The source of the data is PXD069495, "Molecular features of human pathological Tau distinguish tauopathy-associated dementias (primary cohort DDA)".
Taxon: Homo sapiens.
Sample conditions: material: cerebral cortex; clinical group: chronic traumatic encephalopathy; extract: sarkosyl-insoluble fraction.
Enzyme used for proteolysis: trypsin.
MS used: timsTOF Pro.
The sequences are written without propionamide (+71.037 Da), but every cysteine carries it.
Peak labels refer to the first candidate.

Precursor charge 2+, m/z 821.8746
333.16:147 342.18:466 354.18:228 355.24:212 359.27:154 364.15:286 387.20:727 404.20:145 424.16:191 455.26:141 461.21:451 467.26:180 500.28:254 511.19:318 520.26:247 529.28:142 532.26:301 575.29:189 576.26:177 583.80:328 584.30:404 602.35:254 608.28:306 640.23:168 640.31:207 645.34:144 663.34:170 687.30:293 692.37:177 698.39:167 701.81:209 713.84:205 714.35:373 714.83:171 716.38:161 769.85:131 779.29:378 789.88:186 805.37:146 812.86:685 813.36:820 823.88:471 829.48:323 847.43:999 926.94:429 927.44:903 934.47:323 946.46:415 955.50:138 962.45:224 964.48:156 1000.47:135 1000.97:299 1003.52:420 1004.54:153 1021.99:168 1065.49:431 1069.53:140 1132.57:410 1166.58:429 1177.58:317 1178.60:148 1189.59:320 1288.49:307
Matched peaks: 359.27 -> y3 +LVK; 602.35 -> y5 +NE; 829.48 -> y7 +NL; 1003.52 -> y8 +C; 1132.57 -> y9 +E; 640.31 -> y10(2+) +M[Oxidation]; 713.84 -> y11(2+) +F; 364.15 -> b3 +SEF; 511.19 -> b4 +M[Oxidation]; 640.23 -> b5 +E; 769.85 -> y12-NH3(2+); 789.88 -> precursor-CH4SO(2+); 813.36 -> precursor-NH3(2+); 342.18 -> NLN internal; 424.16 -> EFM[Oxidation] internal
Top hit: SEFM[Oxidation]ECNLNELVK
Confidence: 99%
PTMs: oxidation on M4; Formula: C69H111N17O25S2; Monoisotopic mass: 1641.7378 Da; Protein match: Proteasome subunit alpha type-1 (PSMA1, P25786); Location: 177-189; Protein's organism: Homo sapiens; Cleavage: one end was not made by the enzyme